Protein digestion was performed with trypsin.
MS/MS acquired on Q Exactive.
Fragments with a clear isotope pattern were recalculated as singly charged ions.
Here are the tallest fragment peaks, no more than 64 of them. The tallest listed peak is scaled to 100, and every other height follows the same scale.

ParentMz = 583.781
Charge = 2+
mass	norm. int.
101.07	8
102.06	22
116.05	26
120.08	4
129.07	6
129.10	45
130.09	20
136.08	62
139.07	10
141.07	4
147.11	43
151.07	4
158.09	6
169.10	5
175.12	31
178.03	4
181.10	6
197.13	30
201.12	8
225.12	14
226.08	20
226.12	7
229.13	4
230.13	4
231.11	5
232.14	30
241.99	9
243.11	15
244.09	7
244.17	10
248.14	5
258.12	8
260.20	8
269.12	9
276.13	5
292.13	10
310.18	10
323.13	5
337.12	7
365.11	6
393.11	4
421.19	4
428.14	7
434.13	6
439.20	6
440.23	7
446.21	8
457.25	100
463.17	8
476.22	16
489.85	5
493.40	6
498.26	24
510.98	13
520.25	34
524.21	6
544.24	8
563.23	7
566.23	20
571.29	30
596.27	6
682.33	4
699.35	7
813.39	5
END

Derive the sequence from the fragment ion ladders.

At charge 2+, a precursor m/z of 583.781 gives a neutral mass of 1165.547 Da.

We read the y series from the C-terminus, starting from water plus a proton (19.018):
y1 175.12: +156.10 = R
y2 232.14: +57.02 = G
y4 457.25: +225.11 = a gap that fits P + Q (order open)
y5 571.29: +114.04 = N
y6 699.35: +128.06 = Q
y7 813.39: +114.04 = N
Step from the last y ion to MH+: 353.16 = an unread stretch

b series read N-terminus first; origin at a proton (1.007):
b 225.12: +224.11 = an unread stretch
b 596.27: +371.15 = an unread stretch

The complement of y 813.39 lies 129.05 from b 225.12: E

These singly charged ions give only part of the sequence: <gap 224.11>ENQN<gap 225.11>GR.

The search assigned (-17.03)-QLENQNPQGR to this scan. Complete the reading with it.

224.11: (-17.03)-QL, 224.116 by calculation
225.11: PQ, 225.111 by calculation
Its calculated mass is 1165.548 Da, and the precursor gives 1165.547.

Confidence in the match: 0.99
Fragment ions: 457.25 is y4; 175.12 is y1; 571.29 is y5; 197.13 is a2; 232.14 is y2; 102.06 is immonium E; 225.12 is b2; 101.07 is immonium Q; 440.23 is y4-NH3; 699.35 is y6; 596.27 is b5; 158.09 is y1-NH3; 813.39 is y7; 682.33 is y6-NH3